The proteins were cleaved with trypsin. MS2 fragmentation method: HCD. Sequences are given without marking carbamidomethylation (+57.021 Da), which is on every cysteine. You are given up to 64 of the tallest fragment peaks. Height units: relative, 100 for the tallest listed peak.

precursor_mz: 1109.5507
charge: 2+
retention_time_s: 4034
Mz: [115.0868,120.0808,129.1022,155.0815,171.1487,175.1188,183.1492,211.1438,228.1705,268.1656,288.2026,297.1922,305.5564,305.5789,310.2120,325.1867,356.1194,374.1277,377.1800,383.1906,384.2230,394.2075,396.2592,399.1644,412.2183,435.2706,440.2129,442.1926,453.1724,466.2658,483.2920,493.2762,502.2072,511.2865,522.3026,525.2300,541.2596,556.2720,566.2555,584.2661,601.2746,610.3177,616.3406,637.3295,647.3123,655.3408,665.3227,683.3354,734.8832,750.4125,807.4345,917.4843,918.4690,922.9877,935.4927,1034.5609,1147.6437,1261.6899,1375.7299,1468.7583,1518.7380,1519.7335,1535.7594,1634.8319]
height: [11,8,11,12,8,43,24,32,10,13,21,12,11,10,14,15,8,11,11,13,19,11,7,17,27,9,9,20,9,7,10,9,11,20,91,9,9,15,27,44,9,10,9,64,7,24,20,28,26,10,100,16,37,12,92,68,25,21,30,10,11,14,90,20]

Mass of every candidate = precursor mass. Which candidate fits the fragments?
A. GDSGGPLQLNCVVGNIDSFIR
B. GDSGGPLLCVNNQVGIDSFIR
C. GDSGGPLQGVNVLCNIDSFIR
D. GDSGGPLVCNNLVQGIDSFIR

D (GDSGGPLVCNNLVQGIDSFIR). b and y ions matched to peaks: 10 for A, 12 for B, 10 for C and 18 for D.

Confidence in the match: firm, 99%
Ion assignments:
* 120.0808 = imm F
* 155.0815 = int GP
* 175.1188 = y_1
* 183.1492 = int PL-28
* 211.1438 = int PL
* 268.1656 = int GPL
* 288.2026 = y_2
* 310.2120 = int PLV
* 325.1867 = int GGPL
* 356.1194 = b_5-18
* 374.1277 = b_5
* 435.2706 = y_3
* 453.1724 = b_6-18
* 502.2072 = int CNNL
* 522.3026 = y_4
* 556.2720 = a_7
* 566.2555 = b_7-18
* 584.2661 = b_7
* 637.3295 = y_5
* 655.3408 = a_8
* 665.3227 = b_8-18
* 683.3354 = b_8
* 750.4125 = y_6
* 807.4345 = y_7
* 917.4843 = y_8-18
* 918.4690 = y_8-17
* 922.9877 = y_16(2+)
* 935.4927 = y_8
* 1034.5609 = y_9
* 1147.6437 = y_10
* 1261.6899 = y_11
* 1375.7299 = y_12
* 1518.7380 = y_13-17
* 1519.7335 = y_13-17 iso1
* 1535.7594 = y_13
* 1634.8319 = y_14